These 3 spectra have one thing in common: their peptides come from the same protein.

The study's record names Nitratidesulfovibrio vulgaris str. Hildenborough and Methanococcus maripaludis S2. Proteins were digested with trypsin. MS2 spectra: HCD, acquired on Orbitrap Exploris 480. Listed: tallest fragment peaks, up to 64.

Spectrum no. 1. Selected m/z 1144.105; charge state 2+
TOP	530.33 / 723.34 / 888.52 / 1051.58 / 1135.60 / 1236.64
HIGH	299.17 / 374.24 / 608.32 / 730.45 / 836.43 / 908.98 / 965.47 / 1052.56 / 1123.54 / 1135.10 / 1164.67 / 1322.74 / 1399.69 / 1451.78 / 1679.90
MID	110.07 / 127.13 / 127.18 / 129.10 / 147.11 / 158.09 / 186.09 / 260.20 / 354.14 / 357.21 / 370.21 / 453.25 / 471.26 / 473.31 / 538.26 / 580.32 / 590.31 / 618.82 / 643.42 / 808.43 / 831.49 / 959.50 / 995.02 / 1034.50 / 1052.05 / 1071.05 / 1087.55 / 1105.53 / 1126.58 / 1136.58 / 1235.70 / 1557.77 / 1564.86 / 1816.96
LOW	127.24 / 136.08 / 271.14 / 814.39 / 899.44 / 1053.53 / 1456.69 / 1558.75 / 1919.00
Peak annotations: 147.11 [y1+], 260.20 [y2+], 374.24 [y3+], 473.31 [y4+], 530.33 [y5+], 643.42 [y6+], 730.45 [y7+], 831.49 [y8+], 888.52 [y9+], 1051.58 [y10+], 1164.67 [y11+], 1235.70 [y12+], 1322.74 [y13+], 1451.78 [y14+], 1564.86 [y15+], 1679.90 [y16+], 1816.96 [y17+], 908.98 [y17++], 959.50 [y18++], 995.02 [y19++], 186.09 [b2+], 299.17 [b3+], 370.21 [b4+], 471.26 [b5+], 608.32 [b6+], 723.34 [b7+], 836.43 [b8+], 965.47 [b9+], 1123.54 [b11+], 1236.64 [b12+], 618.82 [b12++], 1399.69 [b13+], 1071.05 [b21++], 129.10 [y1-H2O+], 357.21 [y3-NH3+], 453.25 [b5-H2O+], 590.31 [b6-H2O+], 1034.50 [b10-H2O+], 1105.53 [b11-H2O+], 814.39 [b16-NH3++], 899.44 [b18-NH3++], 158.09 [a2+], 580.32 [a6+], 808.43 [a8+], 1135.10 [prec-H2O++], 1135.60 [prec-NH3++], 271.14 [int(GVN)], 354.14 [int(THD)], 110.07 [imm H], 136.08 [imm Y]
Candidate: NALATHDIESALYGTSLGVNIK - high, 99%

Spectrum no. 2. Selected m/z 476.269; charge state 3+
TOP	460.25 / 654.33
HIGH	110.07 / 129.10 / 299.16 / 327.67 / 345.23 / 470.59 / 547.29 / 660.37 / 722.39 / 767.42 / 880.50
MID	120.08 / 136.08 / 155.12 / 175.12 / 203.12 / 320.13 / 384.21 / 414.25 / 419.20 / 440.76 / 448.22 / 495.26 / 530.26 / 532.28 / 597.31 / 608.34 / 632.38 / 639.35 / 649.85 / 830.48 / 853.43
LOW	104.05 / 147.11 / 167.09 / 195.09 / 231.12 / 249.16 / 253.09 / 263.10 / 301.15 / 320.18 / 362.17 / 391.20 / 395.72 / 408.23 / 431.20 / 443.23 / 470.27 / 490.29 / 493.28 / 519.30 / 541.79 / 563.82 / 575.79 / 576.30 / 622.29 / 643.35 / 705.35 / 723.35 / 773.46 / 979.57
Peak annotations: 175.12 [y1+], 345.23 [y3+], 460.25 [y4+], 597.31 [y5+], 299.16 [y5++], 654.33 [y6+], 327.67 [y6++], 767.42 [y7+], 384.21 [y7++], 880.50 [y8+], 440.76 [y8++], 979.57 [y9+], 490.29 [y9++], 563.82 [y10++], 649.85 [y12++], 301.15 [b3+], 448.22 [b4+], 547.29 [b5+], 660.37 [b6+], 773.46 [b7+], 830.48 [b8+], 541.79 [b10++], 443.23 [y4-NH3+], 431.20 [b4-NH3+], 530.26 [b5-NH3+], 643.35 [b6-NH3+], 519.30 [a5+], 632.38 [a6+], 470.59 [prec-NH3+++], 167.09 [int(GH-CO)], 195.09 [int(GH)], 253.09 [int(HN(+0.98))], 263.10 [int(DF)], 320.13 [int(GDF)], 362.17 [int(DFV)], 419.20 [int(GDFV)], 110.07 [imm H], 120.08 [imm F]
Candidate: KGDFVLIGHN(+0.98)GIR - high, 99%

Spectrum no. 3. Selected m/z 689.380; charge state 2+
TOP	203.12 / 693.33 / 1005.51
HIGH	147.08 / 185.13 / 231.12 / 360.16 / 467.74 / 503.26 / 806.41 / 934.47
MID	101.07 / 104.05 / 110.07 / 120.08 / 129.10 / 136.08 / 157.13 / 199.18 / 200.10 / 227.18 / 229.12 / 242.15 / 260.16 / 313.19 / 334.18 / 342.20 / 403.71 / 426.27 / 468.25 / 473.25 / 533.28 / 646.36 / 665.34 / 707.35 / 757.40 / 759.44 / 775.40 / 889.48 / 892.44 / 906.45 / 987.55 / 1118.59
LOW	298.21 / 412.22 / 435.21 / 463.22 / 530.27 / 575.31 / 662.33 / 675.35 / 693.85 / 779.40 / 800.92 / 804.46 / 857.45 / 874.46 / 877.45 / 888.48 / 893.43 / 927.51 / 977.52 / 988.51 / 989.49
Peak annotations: 147.08 [y2+], 260.16 [y3+], 231.12 [b2+], 360.16 [b3+], 473.25 [b4+], 530.27 [b5+], 693.33 [b6+], 806.41 [b7+], 934.47 [b8+], 1005.51 [b9+], 1118.59 [b10+], 242.15 [y3-H2O+], 888.48 [y9-NH3+], 203.12 [a2+], 665.34 [a6+], 977.52 [a9+], 157.13 [int(AI-CO)], 185.13 [int(AI)], 199.18 [int(IL-CO)], 200.10 [int(QA)], 227.18 [int(IL)], 229.12 [int(VE)], 298.21 [int(AIL)], 313.19 [int(IQA)], 334.18 [int(LGY)], 342.20 [int(VEL)], 426.27 [int(IQAI)], 463.22 [int(ELGY)], 101.07 [imm Q], 104.05 [imm M], 136.08 [imm Y]
Candidate: MVELGYIQAILAG - high, 99%

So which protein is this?
Ornithine cyclodeaminase (MMP1218, Q6LXX7, Methanococcus maripaludis).

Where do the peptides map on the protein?
KGDFVLIGHNGIR (143-155), MVELGYIQAILAG (228-240), NALATHDIESALYGTSLGVNIK (241-262).

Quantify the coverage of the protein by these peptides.
Out of 415 residues, 48; that is 12%.